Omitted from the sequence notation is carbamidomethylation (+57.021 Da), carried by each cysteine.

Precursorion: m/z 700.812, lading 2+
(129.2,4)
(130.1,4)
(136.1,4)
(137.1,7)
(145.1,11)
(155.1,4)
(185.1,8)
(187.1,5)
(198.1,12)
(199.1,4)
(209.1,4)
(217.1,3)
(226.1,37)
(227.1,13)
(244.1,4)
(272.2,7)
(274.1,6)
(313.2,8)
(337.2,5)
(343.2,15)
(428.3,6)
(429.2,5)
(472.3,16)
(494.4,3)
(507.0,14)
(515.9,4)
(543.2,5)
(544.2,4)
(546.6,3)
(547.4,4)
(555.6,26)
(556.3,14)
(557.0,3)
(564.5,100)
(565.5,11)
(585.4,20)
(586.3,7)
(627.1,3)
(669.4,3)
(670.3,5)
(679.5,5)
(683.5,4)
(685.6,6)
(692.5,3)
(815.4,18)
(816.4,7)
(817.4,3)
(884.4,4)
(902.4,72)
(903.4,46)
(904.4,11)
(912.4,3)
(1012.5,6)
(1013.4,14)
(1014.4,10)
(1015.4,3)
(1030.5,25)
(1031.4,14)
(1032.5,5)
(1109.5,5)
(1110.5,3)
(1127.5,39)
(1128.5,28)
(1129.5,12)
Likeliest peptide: SGEPQSDDIEASR[+10.0083]
Certainty: very strong
Not ruled out: nothing close
Mods: a heavy SILAC label on R13
Chemical formula: C48[13C]6H87N13[15N]4O26
Calculated monoisotopic mass: 1399.6091 Da
Explained intensity: 67%
Bonds covered: 10 of 12
Species: Homo sapiens
Observed mass: 1399.609 Da
Residues whose order the peaks leave open: S1-G2
Peak assignments: 145.1 [b2], 185.1 [y1], 272.2 [y2], 274.1 [b3], 343.2 [y3], 472.3 [y4], 507.0 [y9-H2O^2], 515.9 [y9^2], 564.5 [y10^2], 585.4 [y5], 586.3 [b6], 815.4 [y7], 816.4 [b8], 817.4 [b8 isotope], 884.4 [y8-H2O], 902.4 [y8], 903.4 [y8 isotope], 912.4 [b9-NH3], 1012.5 [y9-H2O], 1013.4 [y9-NH3], 1014.4 [y9-NH3 isotope], 1030.5 [y9], 1031.4 [y9 isotope], 1109.5 [y10-H2O], 1127.5 [y10], 1128.5 [y10 isotope], 1129.5 [b11]

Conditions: The sample derives from Homo sapiens. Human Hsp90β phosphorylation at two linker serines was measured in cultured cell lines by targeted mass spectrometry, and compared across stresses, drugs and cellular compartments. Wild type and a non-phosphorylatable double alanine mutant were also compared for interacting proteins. The peptides were measured on Orbitrap Fusion. Fragments were measured at unit resolution, so match them within 0.5 m/z.